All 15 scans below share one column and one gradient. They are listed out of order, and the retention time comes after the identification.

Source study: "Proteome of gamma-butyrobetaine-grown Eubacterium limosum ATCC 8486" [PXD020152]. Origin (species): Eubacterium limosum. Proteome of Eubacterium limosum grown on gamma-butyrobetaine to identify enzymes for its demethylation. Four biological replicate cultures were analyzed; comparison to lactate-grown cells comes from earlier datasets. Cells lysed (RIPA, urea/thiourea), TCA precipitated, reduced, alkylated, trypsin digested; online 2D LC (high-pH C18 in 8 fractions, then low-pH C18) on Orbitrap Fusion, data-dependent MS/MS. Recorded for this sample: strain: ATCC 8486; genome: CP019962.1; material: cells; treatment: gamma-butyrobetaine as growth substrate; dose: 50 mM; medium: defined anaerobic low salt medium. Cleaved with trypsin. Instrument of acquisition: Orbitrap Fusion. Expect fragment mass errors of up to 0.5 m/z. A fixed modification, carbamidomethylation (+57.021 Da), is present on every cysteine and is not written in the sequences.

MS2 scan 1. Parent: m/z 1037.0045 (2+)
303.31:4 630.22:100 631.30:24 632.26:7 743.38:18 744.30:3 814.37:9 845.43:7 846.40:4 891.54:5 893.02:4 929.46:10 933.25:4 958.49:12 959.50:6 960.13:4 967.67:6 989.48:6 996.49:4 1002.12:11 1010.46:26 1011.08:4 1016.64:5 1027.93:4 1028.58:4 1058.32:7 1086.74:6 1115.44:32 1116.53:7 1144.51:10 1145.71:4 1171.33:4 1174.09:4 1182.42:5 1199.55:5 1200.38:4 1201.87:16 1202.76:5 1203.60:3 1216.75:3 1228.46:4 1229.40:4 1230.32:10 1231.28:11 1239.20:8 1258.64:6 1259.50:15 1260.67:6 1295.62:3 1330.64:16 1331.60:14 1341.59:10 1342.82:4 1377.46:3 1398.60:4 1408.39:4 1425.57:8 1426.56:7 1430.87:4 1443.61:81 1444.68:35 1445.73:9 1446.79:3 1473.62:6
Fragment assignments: 630.22 y5 | 743.38 y6 | 814.37 y7 | 929.46 y8 | 1058.32 y9 | 1115.44 y10 | 1228.46 y11 | 1341.59 y12 | 845.43 b7 | 958.49 b8 | 1144.51 b10 | 1259.50 b11 | 1330.64 b12 | 1443.61 b13 | 1425.57 b13-H2O | 1027.93 p-H2O++ | 631.30 y5 isotope | 744.30 y6 isotope | 846.40 b7 isotope | 959.50 b8 isotope | 1260.67 b11 isotope | 1331.60 b12 isotope | 1444.68 b13 isotope
Best hit: LQEMVMLIGEDALPDDQR
Reliability: 99%
Eluted at 36.0 min

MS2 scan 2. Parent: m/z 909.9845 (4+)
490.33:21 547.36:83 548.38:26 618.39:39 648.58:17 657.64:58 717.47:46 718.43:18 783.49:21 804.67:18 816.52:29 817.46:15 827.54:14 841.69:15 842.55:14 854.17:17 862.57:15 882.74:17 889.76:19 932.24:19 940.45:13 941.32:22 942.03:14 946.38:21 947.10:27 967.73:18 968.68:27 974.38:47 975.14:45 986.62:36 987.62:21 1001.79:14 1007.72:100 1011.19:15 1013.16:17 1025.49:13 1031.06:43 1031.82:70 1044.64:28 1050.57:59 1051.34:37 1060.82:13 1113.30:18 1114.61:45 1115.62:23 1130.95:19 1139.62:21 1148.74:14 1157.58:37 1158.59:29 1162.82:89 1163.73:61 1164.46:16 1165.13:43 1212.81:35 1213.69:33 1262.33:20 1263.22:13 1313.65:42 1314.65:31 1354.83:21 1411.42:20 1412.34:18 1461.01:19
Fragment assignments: 490.33 y4 | 547.36 y5 | 618.39 y6 | 717.47 y7 | 816.52 y8 | 986.62 y10 | 1114.61 y11 | 1162.82 y24++ | 946.38 y29+++ | 1013.16 y31+++ | 1044.64 b11 | 1157.58 b12 | 1313.65 b13 | 657.64 b13++ | 862.57 b18++ | 1113.30 b23++ | 1148.74 b24++ | 1212.81 b25++ | 1262.33 b26++ | 1354.83 b28++ | 1411.42 b29++ | 1461.01 b30++ | 783.49 b8-H2O | 1011.19 b21-H2O++ | 1139.62 b12-H2O or b24-H2O++ | 548.38 y5 isotope | 718.43 y7 isotope | 817.46 y8 isotope | 987.62 y10 isotope | 1115.62 y11 isotope | 1158.59 b12 isotope | 1314.65 b13 isotope
Best hit: ATDTVLSIGDAIRPGANADSLDAAQVQGLVVAGELTK
Reliability: 99%
Eluted at 37.3 min

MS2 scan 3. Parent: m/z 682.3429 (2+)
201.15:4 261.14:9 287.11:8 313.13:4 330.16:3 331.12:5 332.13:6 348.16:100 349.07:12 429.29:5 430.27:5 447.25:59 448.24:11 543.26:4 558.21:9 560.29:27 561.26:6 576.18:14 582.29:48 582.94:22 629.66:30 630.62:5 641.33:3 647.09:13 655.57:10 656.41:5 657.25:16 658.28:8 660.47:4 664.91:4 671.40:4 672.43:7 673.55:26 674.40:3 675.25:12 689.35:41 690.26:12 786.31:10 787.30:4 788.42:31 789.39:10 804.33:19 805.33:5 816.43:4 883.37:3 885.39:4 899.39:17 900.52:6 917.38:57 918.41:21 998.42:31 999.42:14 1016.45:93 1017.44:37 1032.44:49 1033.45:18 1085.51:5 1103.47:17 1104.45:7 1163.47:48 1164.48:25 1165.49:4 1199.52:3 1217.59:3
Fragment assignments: 261.14 y2 | 348.16 y3 | 447.25 y4 | 560.29 y5 | 689.35 y6 | 788.42 y7 | 1032.44 y9 | 1163.47 y10 | 582.29 y10++ | 201.15 b2 | 332.13 b3 | 576.18 b5 | 675.25 b6 | 804.33 b7 | 1016.45 b9 | 1103.47 b10 | 1217.59 b11 | 330.16 y3-H2O | 331.12 y3-NH3 | 543.26 y5-NH3 | 671.40 y6-H2O | 558.21 b5-H2O | 657.25 b6-H2O | 786.31 b7-H2O | 998.42 b9-H2O | 1085.51 b10-H2O | 1199.52 b11-H2O | 899.39 b8-H2O or y8-H2O | 917.38 y8 or b8 | 673.55 p-H2O++ | 448.24 y4 isotope | 561.26 y5 isotope | 690.26 y6 isotope | 789.39 y7 isotope | 805.33 b7 isotope | 999.42 b9-H2O isotope | 1017.44 b9 isotope | 1033.45 y9 isotope | 1104.45 b10 isotope | 1164.48 y10 isotope
Best hit: SLMDEVEIVSNK
Reliability: 99%
Eluted at 31.8 min

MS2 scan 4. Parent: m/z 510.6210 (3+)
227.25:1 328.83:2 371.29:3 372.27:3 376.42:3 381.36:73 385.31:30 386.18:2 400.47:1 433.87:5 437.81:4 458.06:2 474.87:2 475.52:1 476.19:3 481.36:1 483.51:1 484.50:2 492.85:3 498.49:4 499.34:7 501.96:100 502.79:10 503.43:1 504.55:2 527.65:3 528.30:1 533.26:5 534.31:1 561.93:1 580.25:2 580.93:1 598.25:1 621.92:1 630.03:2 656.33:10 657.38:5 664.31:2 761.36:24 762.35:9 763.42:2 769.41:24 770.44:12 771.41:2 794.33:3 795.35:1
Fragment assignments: 476.19 y4 | 533.26 y5 | 664.31 y6 | 761.36 y7 | 381.36 y7++ | 437.81 y8++ | 501.96 y9++ | 656.33 b6 | 769.41 b7 | 385.31 b7++ | 433.87 b8++ | 371.29 y3-H2O | 534.31 y5 isotope | 657.38 b6 isotope | 762.35 y7 isotope | 770.44 b7 isotope
Best hit: RTGLVEIPMGSTLR
Reliability: 99%
Eluted at 29.3 min

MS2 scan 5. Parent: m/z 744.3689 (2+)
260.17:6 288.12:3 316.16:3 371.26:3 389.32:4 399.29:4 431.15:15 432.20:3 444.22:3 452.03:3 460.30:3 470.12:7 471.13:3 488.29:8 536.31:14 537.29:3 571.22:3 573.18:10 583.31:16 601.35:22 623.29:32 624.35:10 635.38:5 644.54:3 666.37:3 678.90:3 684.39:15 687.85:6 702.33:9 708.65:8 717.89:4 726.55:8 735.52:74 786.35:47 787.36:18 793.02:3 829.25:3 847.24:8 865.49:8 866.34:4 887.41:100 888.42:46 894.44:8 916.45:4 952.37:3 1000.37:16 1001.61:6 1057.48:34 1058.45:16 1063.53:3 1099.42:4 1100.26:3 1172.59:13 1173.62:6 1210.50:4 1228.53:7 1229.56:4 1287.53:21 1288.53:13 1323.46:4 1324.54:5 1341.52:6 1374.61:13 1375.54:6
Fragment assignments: 260.17 y2 | 389.32 y3 | 536.31 y4 | 623.29 y5 | 786.35 y6 | 887.41 y7 | 444.22 y7++ | 1000.37 y8 | 1057.48 y9 | 1172.59 y10 | 1287.53 y11 | 1374.61 y12 | 687.85 y12++ | 316.16 b3 | 431.15 b4 | 488.29 b5 | 601.35 b6 | 702.33 b7 | 865.49 b8 | 952.37 b9 | 1099.42 b10 | 1228.53 b11 | 1341.52 b12 | 371.26 y3-H2O | 470.12 b5-H2O | 583.31 b6-H2O | 684.39 b7-H2O | 1210.50 b11-H2O | 288.12 a3 | 460.30 a5 | 573.18 a6 | 735.52 p-H2O++ | 432.20 b4 isotope | 537.29 y4 isotope | 624.35 y5 isotope | 787.36 y6 isotope | 866.34 b8 isotope | 888.42 y7 isotope | 1058.45 y9 isotope | 1100.26 b10 isotope | 1173.62 y10 isotope | 1229.56 b11 isotope | 1288.53 y11 isotope | 1375.54 y12 isotope
Best hit: ISDDGLTYSFELK
Reliability: 99%
Eluted at 32.7 min

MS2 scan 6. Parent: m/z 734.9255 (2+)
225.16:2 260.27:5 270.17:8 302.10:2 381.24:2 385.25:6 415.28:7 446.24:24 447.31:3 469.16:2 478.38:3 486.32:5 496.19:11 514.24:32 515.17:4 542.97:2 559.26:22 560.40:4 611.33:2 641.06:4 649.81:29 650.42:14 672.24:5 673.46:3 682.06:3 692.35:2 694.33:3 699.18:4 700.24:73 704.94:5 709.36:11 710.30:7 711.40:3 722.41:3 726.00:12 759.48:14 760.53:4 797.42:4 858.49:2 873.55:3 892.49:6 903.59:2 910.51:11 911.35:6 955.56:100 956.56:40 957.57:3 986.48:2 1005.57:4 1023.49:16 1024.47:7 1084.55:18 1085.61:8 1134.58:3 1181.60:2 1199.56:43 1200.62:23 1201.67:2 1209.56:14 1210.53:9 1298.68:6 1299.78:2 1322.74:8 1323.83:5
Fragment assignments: 260.27 y2 | 446.24 y3 | 559.26 y4 | 759.48 y6 | 858.49 y7 | 955.56 y8 | 478.38 y8++ | 1084.55 y9 | 542.97 y9++ | 1199.56 y10 | 1298.68 y11 | 649.81 y11++ | 270.17 b3 | 385.25 b4 | 514.24 b5 | 611.33 b6 | 710.30 b7 | 797.42 b8 | 910.51 b9 | 1023.49 b10 | 1209.56 b11 | 1322.74 b12 | 496.19 b5-H2O | 692.35 b7-H2O | 892.49 b9-H2O | 1005.57 b10-H2O | 486.32 a5 | 726.00 p-H2O++ | 447.31 y3 isotope | 515.17 b5 isotope | 560.40 y4 isotope | 711.40 b7 isotope | 760.53 y6 isotope | 911.35 b9 isotope | 956.56 y8 isotope | 1024.47 b10 isotope | 1085.61 y9 isotope | 1200.62 y10 isotope | 1210.53 b11 isotope | 1299.78 y11 isotope | 1323.83 b12 isotope
Best hit: GLVDEPVSILWLK
Reliability: 99%
Eluted at 38.5 min

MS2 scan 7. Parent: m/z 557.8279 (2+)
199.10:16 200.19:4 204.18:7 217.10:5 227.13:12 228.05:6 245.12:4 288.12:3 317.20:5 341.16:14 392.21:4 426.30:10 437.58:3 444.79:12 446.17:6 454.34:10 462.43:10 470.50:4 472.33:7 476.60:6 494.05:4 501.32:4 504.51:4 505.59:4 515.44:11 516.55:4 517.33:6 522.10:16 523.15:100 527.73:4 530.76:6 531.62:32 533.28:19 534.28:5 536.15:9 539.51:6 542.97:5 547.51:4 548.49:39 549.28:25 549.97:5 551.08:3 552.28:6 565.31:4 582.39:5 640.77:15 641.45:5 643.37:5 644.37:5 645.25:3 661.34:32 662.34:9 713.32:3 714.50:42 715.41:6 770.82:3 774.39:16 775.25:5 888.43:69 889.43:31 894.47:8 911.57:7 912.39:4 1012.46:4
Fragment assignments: 204.18 y2 | 317.20 y3 | 446.17 y4 | 533.28 y5 | 661.34 y6 | 774.39 y7 | 888.43 y8 | 444.79 y8++ | 501.32 y9++ | 227.13 b2 | 341.16 b3 | 454.34 b4 | 582.39 b5 | 911.57 b8 | 643.37 y6-H2O | 644.37 y6-NH3 | 565.31 b5-NH3 | 894.47 b8-NH3 | 199.10 a2 | 426.30 a4 | 548.49 p-H2O++ | 534.28 y5 isotope | 662.34 y6 isotope | 775.25 y7 isotope | 889.43 y8 isotope | 912.39 b8 isotope
Best hit: LLNIQSEIGK
Reliability: 99%
Eluted at 28.9 min

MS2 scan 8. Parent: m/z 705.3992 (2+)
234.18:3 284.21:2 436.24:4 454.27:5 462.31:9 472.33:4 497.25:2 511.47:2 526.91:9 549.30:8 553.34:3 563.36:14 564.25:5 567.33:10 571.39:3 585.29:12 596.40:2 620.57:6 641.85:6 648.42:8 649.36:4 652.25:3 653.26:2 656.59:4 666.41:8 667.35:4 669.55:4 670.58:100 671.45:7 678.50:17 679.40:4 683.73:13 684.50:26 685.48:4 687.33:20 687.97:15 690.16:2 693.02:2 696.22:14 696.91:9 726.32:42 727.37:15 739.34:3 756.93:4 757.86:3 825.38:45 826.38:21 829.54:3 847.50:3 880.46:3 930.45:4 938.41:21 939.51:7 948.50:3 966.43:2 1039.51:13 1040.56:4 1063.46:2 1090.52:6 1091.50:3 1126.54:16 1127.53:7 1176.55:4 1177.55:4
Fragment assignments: 234.18 y2 | 462.31 y4 | 563.36 y5 | 726.32 y6 | 825.38 y7 | 938.41 y8 | 1039.51 y9 | 1126.54 y10 | 284.21 b3 | 472.33 b5 | 585.29 b6 | 684.50 b7 | 847.50 b8 | 948.50 b9 | 1063.46 b10 | 1176.55 b11 | 454.27 b5-H2O | 567.33 b6-H2O | 666.41 b7-H2O | 829.54 b8-H2O | 930.45 b9-H2O | 696.22 p-H2O++ | 564.25 y5 isotope | 667.35 b7-H2O isotope | 685.48 b7 isotope | 727.37 y6 isotope | 826.38 y7 isotope | 939.51 y8 isotope | 1040.56 y9 isotope | 1127.53 y10 isotope | 1177.55 b11 isotope
Best hit: LGLSTLVYTDISK
Reliability: 99%
Eluted at 33.7 min

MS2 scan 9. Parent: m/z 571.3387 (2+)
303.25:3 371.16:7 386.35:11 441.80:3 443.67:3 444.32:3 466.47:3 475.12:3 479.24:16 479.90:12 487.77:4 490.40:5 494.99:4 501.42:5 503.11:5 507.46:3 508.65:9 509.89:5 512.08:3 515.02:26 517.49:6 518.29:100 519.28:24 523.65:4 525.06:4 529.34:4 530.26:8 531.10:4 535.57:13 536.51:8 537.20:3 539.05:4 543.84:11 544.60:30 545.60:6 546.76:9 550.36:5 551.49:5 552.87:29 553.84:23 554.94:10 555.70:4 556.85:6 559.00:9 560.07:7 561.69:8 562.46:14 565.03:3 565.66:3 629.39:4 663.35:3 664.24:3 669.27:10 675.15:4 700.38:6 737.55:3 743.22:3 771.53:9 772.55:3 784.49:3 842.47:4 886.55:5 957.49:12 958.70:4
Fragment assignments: 303.25 y2 | 629.39 y5 | 700.38 y6 | 771.53 y7 | 386.35 y7++ | 886.55 y8 | 957.49 y9 | 479.24 y9++ | 371.16 b4 | 562.46 p-H2O++ | 772.55 y7 isotope
Best hit: IAADAANVLKR
Reliability: 99%
Eluted at 23.9 min

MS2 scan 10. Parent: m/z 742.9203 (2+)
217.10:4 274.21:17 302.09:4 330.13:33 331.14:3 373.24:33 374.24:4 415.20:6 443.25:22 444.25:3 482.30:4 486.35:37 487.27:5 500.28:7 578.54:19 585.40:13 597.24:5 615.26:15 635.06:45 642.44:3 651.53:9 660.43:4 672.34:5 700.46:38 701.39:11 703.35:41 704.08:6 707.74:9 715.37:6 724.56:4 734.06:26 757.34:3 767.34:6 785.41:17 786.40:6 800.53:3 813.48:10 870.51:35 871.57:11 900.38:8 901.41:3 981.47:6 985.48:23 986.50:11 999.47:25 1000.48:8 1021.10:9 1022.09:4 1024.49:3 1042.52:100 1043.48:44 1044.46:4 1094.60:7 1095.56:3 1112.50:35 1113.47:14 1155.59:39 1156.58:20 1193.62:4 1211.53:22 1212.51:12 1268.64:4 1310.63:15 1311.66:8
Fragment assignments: 274.21 y2 | 373.24 y3 | 486.35 y4 | 585.40 y5 | 700.46 y6 | 813.48 y7 | 870.51 y8 | 985.48 y9 | 1042.52 y10 | 1155.59 y11 | 578.54 y11++ | 1268.64 y12 | 635.06 y12++ | 217.10 b2 | 330.13 b3 | 443.25 b4 | 500.28 b5 | 615.26 b6 | 672.34 b7 | 785.41 b8 | 900.38 b9 | 999.47 b10 | 1112.50 b11 | 1211.53 b12 | 1310.63 b13 | 1024.49 y10-H2O | 482.30 b5-H2O | 597.24 b6-H2O | 767.34 b8-H2O | 981.47 b10-H2O | 1094.60 b11-H2O | 1193.62 b12-H2O | 302.09 a3 | 415.20 a4 | 757.34 a8 | 734.06 p-H2O++ | 374.24 y3 isotope | 444.25 b4 isotope | 487.27 y4 isotope | 701.39 y6 isotope | 786.40 b8 isotope | 871.57 y8 isotope | 901.41 b9 isotope | 986.50 y9 isotope | 1000.48 b10 isotope | 1043.48 y10 isotope | 1113.47 b11 isotope | 1156.58 y11 isotope | 1212.51 b12 isotope | 1311.66 b13 isotope
Best hit: SEIIGDGLDVLVVR
Reliability: 99%
Eluted at 35.3 min

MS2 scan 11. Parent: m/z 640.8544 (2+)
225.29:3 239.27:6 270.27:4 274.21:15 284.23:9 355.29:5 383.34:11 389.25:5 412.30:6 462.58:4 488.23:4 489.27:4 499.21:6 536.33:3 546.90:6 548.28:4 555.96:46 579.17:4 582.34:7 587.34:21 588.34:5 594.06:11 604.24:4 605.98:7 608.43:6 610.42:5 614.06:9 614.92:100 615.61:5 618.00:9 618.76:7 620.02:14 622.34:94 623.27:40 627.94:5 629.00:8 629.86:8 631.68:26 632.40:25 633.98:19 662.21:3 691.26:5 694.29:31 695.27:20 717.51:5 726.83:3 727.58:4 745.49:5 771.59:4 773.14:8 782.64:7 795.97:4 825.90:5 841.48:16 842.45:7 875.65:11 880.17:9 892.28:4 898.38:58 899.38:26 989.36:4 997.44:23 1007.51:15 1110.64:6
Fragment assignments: 274.21 y2 | 389.25 y3 | 536.33 y4 | 694.29 y6 | 841.48 y7 | 898.38 y8 | 997.44 y9 | 499.21 y9++ | 1110.64 y10 | 555.96 y10++ | 284.23 b3 | 383.34 b4 | 587.34 b6 | 745.49 b8 | 1007.51 b10 | 355.29 a4 | 412.30 a5 | 631.68 p-H2O++ | 588.34 b6 isotope | 842.45 y7 isotope | 899.38 y8 isotope
Best hit: VALVGFGTFDVR
Reliability: 99%
Eluted at 6.1 min

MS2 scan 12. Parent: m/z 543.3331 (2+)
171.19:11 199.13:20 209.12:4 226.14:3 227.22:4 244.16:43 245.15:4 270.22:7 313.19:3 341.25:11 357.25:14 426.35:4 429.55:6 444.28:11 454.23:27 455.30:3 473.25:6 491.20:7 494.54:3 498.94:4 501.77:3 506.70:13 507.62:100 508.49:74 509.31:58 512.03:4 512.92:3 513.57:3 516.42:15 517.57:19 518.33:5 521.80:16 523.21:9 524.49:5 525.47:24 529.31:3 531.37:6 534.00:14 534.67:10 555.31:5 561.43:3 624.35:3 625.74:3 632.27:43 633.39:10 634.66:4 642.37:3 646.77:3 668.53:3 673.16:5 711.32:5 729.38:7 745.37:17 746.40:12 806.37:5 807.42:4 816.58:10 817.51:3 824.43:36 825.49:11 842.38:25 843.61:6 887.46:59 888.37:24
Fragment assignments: 244.16 y2 | 357.25 y3 | 444.28 y4 | 632.27 y6 | 745.37 y7 | 816.58 y8 | 887.46 y9 | 199.13 b2 | 270.22 b3 | 341.25 b4 | 454.23 b5 | 642.37 b7 | 729.38 b8 | 842.38 b9 | 226.14 y2-H2O | 523.21 b6-H2O | 624.35 b7-H2O | 711.32 b8-H2O | 824.43 b9-H2O | 171.19 a2 | 313.19 a4 | 455.30 b5 isotope | 633.39 y6 isotope | 817.51 y8 isotope | 825.49 b9-H2O isotope | 888.37 y9 isotope
Best hit: VVAAISTSIPK
Reliability: 99%
Eluted at 26.7 min

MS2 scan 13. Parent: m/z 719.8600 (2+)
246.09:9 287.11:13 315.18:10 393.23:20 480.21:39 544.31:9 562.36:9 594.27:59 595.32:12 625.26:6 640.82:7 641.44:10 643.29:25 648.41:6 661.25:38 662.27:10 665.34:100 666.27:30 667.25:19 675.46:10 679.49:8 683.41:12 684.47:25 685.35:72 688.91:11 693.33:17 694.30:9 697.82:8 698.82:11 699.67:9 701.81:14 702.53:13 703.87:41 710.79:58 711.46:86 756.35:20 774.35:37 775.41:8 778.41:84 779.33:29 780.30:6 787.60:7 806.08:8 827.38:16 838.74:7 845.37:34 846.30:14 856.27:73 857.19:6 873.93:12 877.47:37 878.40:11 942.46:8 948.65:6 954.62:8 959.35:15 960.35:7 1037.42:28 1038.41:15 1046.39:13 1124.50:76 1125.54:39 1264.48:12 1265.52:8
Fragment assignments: 246.09 y2 | 393.23 y3 | 480.21 y4 | 594.27 y5 | 665.34 y6 | 778.41 y7 | 877.47 y8 | 1037.42 y9 | 1124.50 y10 | 640.82 y12++ | 684.47 y13++ | 315.18 b4 | 661.25 b7 | 774.35 b8 | 845.37 b9 | 959.35 b10 | 1046.39 b11 | 1264.48 b13 | 648.41 y6-NH3 | 675.46 y13-H2O++ | 544.31 b6-H2O | 643.29 b7-H2O | 756.35 b8-H2O | 827.38 b9-H2O | 942.46 b10-NH3 | 287.11 a4 | 710.79 p-H2O++ | 595.32 y5 isotope | 662.27 b7 isotope | 666.27 y6 isotope | 775.41 b8 isotope | 779.33 y7 isotope | 846.30 b9 isotope | 878.40 y8 isotope | 960.35 b10 isotope | 1038.41 y9 isotope | 1125.54 y10 isotope | 1265.52 b13 isotope
Best hit: ASGVSCVIANSFAR
Reliability: 99%
Eluted at 30.0 min

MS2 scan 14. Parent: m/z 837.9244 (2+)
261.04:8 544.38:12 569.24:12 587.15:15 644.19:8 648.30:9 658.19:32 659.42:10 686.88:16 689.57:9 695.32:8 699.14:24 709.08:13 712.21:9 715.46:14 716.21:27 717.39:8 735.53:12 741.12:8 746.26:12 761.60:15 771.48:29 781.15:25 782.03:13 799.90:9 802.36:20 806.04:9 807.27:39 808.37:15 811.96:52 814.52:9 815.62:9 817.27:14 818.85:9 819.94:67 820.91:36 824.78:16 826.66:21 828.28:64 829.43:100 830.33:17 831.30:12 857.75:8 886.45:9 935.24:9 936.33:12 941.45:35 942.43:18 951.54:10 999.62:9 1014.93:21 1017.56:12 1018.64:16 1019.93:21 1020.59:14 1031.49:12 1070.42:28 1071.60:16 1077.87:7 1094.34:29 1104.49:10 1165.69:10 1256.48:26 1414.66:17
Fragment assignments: 658.19 y5 | 828.28 y7 | 941.45 y8 | 1070.42 y9 | 1256.48 y11 | 1414.66 y13 | 261.04 b2 | 1017.56 b10 | 587.15 b6-H2O | 716.21 b7-H2O | 717.39 b7-H2O isotope | 942.43 y8 isotope | 1071.60 y9 isotope
Best hit: LFGTGEELGLNFSYK
Reliability: 99%
Eluted at 19.4 min

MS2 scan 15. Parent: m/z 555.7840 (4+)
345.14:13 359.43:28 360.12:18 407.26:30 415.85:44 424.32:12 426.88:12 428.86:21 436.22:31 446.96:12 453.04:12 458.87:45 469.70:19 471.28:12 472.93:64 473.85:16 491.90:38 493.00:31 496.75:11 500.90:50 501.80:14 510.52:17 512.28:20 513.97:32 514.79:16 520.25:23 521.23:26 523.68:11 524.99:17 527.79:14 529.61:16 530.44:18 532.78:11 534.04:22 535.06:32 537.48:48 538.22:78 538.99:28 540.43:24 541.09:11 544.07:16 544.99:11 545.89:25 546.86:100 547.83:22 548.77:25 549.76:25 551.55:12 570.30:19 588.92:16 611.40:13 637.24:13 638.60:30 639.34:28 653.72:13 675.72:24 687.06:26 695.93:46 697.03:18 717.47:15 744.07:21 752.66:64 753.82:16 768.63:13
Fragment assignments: 360.12 y3 | 436.22 y8++ | 500.90 y9++ | 695.93 y12++ | 752.66 y13++ | 407.26 b3 | 570.30 b4 | 717.47 b5 | 415.85 b6++ | 472.93 b7++
Best hit: RLHYFLNYIEGSMHVGQR
Reliability: 99%
Eluted at 35.6 min